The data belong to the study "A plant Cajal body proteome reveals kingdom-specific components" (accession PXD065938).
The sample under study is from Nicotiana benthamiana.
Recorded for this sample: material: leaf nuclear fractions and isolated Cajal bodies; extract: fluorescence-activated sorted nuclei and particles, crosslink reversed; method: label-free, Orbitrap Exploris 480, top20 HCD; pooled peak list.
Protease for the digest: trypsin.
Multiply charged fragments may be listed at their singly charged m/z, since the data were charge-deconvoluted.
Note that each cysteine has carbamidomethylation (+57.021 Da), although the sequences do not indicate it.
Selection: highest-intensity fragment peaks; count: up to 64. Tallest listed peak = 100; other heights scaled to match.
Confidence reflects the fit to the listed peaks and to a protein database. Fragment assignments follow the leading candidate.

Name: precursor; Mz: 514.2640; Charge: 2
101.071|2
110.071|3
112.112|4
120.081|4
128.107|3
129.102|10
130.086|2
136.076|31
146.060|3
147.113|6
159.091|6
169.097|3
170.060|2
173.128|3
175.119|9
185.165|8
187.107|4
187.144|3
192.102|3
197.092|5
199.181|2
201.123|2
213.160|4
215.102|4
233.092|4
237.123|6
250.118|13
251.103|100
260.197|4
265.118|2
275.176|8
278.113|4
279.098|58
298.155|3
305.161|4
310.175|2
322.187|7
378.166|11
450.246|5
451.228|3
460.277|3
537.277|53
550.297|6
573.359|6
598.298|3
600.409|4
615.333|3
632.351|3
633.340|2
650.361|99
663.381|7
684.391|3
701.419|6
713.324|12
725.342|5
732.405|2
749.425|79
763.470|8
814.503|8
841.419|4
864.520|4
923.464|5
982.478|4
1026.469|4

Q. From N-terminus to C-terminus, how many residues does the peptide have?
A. It contains 8 residues.

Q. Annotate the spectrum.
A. Imm-Q = 101.071, Imm-F = 120.081, Imm-Y = 136.076, int. LS-CO = 173.128, y(1) = 175.119, int. VL-CO = 185.165, int. LS = 201.123, int. VL = 213.160, a(2) = 251.103, b(2) = 279.098, y(2)-NH3 = 305.161, y(2) = 322.187, b(3) = 378.166, y(3) = 450.246, y(4) = 537.277, y(5)-H2O = 632.351, y(5)-NH3 = 633.340, y(5) = 650.361, y(6)-NH3 = 732.405, y(6) = 749.425

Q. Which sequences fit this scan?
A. DYVLSQFR 0.99

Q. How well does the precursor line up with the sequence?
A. The error is 0.0 ppm relative to the theoretical m/z of 514.2640.

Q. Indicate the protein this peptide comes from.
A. ATP-dependent RNA helicase-like protein DB10 (P46942, Nicotiana sylvestris), residues 429 to 436 (other genes whose proteins hold it: 1).

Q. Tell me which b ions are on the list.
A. b2 and b3.

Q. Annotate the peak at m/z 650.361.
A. m/z 650.361: y(5), the last 5 residues (LSQFR), charge 1+.